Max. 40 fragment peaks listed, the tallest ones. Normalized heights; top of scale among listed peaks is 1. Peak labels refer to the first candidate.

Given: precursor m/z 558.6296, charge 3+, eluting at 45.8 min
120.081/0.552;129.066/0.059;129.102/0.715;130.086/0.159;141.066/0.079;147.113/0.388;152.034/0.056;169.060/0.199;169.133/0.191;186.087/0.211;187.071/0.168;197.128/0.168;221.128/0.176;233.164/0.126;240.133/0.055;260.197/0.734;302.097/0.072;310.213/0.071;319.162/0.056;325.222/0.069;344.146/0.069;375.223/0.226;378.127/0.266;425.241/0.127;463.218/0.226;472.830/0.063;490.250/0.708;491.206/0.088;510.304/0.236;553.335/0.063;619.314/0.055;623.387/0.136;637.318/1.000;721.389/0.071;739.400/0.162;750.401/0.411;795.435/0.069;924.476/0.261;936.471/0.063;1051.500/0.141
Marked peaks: 147.113: y1+; 260.197: y2+; 375.223: y3+; 490.250: y4+; 637.318: y5+; 319.162: y5++; 750.401: y6+; 936.471: y8+; 1051.500: y9+; 186.087: b2+; 510.304: b5+; 623.387: b6+; 795.435: b8+; 924.476: b9+; 129.102: y1-H2O+; 130.086: y1-NH3+; 619.314: y5-H2O+; 169.060: b2-NH3+; 721.389: b7-NH3+; 169.133: internal PV-CO; 187.071: internal GE; 197.128: internal PV; 302.097: internal DGE; 310.213: internal PVL; 325.222: internal KPV; 344.146: internal N(+0.98)DI; 378.127: internal FN(+0.98)D; 425.241: internal PVLD; 120.081: imm. F
Peptide call: GQKPVLDGELFN(+0.98)DIK
How sure: secure
Mods: deamidation on N12; Monoisotopic mass: 1672.8672 Da; Matched intensity: 87%; Cleavages seen: 11 of 14; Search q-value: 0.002; Measured neutral mass: 1672.867 Da

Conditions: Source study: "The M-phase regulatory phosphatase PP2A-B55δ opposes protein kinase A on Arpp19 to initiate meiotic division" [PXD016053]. Species: Xenopus laevis. The sample was digested using trypsin. The instrument was Q Exactive Plus.